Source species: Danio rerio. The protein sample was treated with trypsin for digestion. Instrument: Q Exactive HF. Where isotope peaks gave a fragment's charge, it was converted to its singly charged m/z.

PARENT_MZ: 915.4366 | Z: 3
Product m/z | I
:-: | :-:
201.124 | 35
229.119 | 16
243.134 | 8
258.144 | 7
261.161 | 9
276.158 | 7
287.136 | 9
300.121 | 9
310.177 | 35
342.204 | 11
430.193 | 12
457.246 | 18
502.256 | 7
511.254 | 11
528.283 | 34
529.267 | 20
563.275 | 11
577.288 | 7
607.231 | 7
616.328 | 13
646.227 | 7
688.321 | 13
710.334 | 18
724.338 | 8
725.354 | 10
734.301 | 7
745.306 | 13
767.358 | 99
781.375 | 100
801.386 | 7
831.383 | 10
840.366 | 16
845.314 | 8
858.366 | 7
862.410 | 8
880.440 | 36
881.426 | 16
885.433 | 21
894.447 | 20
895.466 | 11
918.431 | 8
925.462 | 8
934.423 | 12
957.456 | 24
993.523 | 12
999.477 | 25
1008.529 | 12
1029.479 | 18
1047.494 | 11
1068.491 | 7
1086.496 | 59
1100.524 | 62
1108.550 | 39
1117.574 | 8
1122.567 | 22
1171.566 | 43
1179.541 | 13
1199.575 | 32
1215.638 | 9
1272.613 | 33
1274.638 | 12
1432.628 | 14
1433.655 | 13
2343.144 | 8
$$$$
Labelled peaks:
310.177 y2 +YK
457.246 y3 +F
528.283 y4 +A
885.433 y7 +DEI
999.477 y8 +N
1100.524 y9 +T
1171.566 y10 +A
1272.613 y11 +T
1432.628 y12 +C(cam)
2343.144 y20
287.136 b4
646.227 b7 +DED
745.306 b8 +V
957.456 b10 +LV
1086.496 b11 +E
1199.575 b12 +I
511.254 y4-NH3
577.288 y10-H2O^2
840.366 b9-H2O
1068.491 b11-H2O
201.124 internal VE-CO
229.119 internal VE
243.134 internal EI
342.204 internal LVE
Suggested sequence: GAGTDEDVLVEILC(cam)TATNDEIAFYK
Match probability: 99%
Modifications: carbamidomethylation on C14
Molecular formula: C119H186N28O44S
Calculated mass: 2743.2898 Da
Backbone bonds with an ion: 16 of 24
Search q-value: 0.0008
Protein match: Annexin (anxa13, Q6PHG3)
Observed mass: 2743.288 Da
Order not fixed by the main ion series: G1-T4, E6-D7, L9-V10, D19-I21, Y24-K25